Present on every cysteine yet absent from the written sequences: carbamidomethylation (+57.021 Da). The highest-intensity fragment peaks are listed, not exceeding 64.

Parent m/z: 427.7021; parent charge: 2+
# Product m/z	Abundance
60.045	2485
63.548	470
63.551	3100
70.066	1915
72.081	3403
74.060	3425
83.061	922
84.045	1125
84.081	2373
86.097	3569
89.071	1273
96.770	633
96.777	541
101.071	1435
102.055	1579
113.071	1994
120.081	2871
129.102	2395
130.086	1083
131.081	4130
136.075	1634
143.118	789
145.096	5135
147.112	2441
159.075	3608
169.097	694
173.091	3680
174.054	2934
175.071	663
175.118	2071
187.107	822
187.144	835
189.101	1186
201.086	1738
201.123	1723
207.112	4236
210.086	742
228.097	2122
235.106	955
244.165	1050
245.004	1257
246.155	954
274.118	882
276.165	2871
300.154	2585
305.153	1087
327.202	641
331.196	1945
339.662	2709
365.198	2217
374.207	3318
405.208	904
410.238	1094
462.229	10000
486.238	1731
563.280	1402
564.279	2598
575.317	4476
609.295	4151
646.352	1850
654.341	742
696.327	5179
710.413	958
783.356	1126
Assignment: ASSFGETR, 0.99
Modifications: none
Molecular formula: C35H55N11O14
Intensity explained: 38%
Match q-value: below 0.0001
Peak labels:
S immonium	60.045
T immonium	74.060
E-H2O immonium	84.045
E immonium	102.055
F immonium	120.081
a(2)	131.081
b(2)	159.075
y(1)	175.118
b(3)-H2O	228.097
y(2)	276.165
y(5)^2	305.153
y(6)-H2O^2	339.662
y(3)	405.208
y(4)	462.229
y(5)	609.295
y(6)	696.327
y(7)	783.356

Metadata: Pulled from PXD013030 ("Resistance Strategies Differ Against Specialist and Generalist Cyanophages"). Conditions of this sample: organism: Synechococcus; treatment: cyanophage infection. Digestion of the proteins employed trypsin. Note that the data were acquired on Q Exactive with HCD fragmentation.